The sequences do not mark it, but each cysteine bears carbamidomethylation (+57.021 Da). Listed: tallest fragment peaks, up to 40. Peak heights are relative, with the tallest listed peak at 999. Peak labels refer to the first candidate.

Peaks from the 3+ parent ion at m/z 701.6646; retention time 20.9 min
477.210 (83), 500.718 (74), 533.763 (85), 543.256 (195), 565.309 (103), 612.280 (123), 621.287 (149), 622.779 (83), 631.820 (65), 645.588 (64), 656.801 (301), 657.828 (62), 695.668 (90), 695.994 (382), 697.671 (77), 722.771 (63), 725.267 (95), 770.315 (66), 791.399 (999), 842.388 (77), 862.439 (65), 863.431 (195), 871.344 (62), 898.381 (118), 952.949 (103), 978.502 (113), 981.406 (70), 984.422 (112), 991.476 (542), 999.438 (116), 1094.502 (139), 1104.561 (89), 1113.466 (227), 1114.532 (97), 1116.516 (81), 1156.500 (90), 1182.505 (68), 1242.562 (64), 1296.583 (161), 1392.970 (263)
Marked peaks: y4 (565.309); y6 +PE (791.399); y7 +A (862.439); y8 +E (991.476); y9 +I (1104.561); y11^2 +GT (631.820); b9 (898.381); b10 +T (999.438); b12^2 +IE (621.287); b13^2 +A (656.801); b11-H2O (1094.502); b12-H2O^2 (612.280); precursor-H2O^3 (695.668); precursor-NH3^3 (695.994)
Possible sequences:
1. KPEDGNEAGTIEAPEQYVR (very likely, 90%)
Molecular formula: C89H139N25O34
Mass error: -9.3 ppm
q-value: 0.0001
Source protein: Uncharacterized protein (PDIGIT_LOCUS2500, A0A9W4XF69)
Residues whose order the peaks leave open: K1-A8, P14-E15, Q16-R19

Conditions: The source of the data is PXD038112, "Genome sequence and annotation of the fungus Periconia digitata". Sampled organism(s): Periconia digitata. enzyme=trypsin. Data acquired on timsTOF Pro.